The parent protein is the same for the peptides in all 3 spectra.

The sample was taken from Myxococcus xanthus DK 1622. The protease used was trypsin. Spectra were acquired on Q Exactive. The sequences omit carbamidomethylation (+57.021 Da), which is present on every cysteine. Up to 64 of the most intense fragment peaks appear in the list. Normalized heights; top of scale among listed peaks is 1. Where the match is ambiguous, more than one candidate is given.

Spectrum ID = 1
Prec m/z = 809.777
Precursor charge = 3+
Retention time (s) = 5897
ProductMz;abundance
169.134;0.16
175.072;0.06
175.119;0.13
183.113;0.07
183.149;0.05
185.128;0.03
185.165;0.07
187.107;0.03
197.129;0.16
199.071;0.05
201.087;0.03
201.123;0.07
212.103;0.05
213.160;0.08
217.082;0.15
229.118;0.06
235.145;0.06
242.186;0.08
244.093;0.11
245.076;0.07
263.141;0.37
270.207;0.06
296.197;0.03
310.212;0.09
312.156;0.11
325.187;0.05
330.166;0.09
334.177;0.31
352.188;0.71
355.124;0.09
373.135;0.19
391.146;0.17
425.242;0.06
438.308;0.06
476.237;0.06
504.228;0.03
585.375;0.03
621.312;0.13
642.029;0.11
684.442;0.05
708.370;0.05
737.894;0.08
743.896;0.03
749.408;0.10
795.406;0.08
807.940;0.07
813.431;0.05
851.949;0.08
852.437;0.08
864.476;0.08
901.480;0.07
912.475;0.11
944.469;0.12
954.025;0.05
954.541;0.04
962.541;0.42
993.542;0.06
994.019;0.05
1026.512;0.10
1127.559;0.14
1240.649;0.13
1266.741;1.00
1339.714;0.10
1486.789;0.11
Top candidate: SSSELPVLKFVLTNYKNFNAR
How sure: 90%
Marked peaks: 175.072 [b2+] | 175.119 [y1+] | 244.093 [b3-H2O+] | 310.212 [int(LPV)] | 312.156 [int(SEL-H2O)] | 330.166 [int(SEL)] | 373.135 [b4-H2O+] | 391.146 [b4+] | 438.308 [int(PVLK)] | 476.237 [a5+] | 504.228 [b5+] | 585.375 [int(PVLKF)] | 621.312 [y5+] | 684.442 [int(PVLKFV)] | 743.896 [y12++] | 749.408 [y6+] | 807.940 [y13++] | 813.431 [b8+] | 864.476 [y14++] | 912.475 [y7+] | 954.025 [y16-NH3++] | 962.541 [y16++] | 1026.512 [y8+] | 1127.559 [y9+] | 1240.649 [y10+] | 1339.714 [y11+] | 1486.789 [y12+]

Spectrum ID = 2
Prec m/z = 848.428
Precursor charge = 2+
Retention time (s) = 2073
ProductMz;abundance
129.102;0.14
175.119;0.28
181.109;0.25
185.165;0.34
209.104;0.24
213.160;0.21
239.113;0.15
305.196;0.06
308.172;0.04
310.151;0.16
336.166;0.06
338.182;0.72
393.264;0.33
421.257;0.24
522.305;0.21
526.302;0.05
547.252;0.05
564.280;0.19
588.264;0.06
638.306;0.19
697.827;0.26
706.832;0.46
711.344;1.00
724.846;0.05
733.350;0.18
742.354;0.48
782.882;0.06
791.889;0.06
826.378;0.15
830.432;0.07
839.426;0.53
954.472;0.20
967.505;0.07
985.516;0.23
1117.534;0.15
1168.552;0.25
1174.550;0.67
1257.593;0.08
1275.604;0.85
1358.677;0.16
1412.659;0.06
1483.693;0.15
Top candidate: LVAHTGYKDFPEYR
How sure: 99%
Marked peaks: 175.119 [y1+] | 181.109 [int(AH-CO)] | 185.165 [a2+] | 209.104 [int(AH)] | 213.160 [b2+] | 239.113 [int(HT)] | 308.172 [int(VAH)] | 310.151 [int(AHT)] | 338.182 [y2+] | 393.264 [a4+] | 421.257 [b4+] | 522.305 [b5+] | 547.252 [y4-NH3+] | 564.280 [y4+] | 638.306 [y10++] | 697.827 [y11-H2O++] | 706.832 [y11++] | 711.344 [y5+] | 733.350 [y12-H2O++] | 742.354 [y12++] | 782.882 [y13-H2O++] | 791.889 [y13++] | 826.378 [y6+] | 839.426 [parent-H2O++] | 954.472 [y7+] | 967.505 [b9-H2O+] | 985.516 [b9+] | 1117.534 [y8+] | 1174.550 [y9+] | 1257.593 [y10-H2O+] | 1275.604 [y10+] | 1358.677 [b12+] | 1412.659 [y11+] | 1483.693 [y12+]

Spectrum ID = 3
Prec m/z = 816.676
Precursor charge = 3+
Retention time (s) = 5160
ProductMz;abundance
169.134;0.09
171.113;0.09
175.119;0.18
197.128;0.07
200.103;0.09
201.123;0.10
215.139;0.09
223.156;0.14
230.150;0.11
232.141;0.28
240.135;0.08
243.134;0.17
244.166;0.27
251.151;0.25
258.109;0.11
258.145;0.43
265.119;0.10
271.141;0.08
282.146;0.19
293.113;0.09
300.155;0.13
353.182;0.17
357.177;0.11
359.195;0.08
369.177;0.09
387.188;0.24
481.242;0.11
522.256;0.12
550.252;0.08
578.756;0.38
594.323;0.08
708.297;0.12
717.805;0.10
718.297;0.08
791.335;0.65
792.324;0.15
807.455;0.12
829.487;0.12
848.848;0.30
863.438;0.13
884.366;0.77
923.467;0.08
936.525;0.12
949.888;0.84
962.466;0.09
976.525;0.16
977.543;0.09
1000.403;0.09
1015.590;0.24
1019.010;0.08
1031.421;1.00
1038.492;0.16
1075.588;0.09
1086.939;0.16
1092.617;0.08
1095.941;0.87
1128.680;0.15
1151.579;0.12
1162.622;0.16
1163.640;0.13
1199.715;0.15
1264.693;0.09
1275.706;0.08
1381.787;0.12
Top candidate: SGIEYMADFYDRYEEMSEGR
How sure: 99%
Marked peaks: 171.113 [int(GI)] | 175.119 [y1+] | 215.139 [int(IE-CO)] | 230.150 [a3+] | 232.141 [y2+] | 240.135 [b3-H2O+] | 243.134 [int(IE)] | 258.145 [b3+] | 265.119 [int(EY-CO)] | 282.146 [int(GIE-H2O)] | 293.113 [int(EY)] | 300.155 [int(GIE)] | 359.195 [a4+] | 369.177 [b4-H2O+] | 387.188 [b4+] | 522.256 [a5+] | 550.252 [b5+] | 578.756 [y9++] | 708.297 [y6+] | 717.805 [y11++] | 791.335 [y12++] | 848.848 [y13++] | 884.366 [y14++] | 949.888 [y15++] | 1000.403 [y8+] | 1031.421 [y16++] | 1086.939 [y17-H2O++] | 1095.941 [y17++]

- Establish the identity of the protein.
  Deoxyhypusine synthase family protein (MXAN_1678, Q1DBP3).

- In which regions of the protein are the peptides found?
  SSSELPVLKFVLTNYKNFNAR (2-22), LVAHTGYKDFPEYR (84-97), SGIEYMADFYDRYEEMSEGR (214-233).

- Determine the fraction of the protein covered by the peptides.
  55 of 340 residues (16%).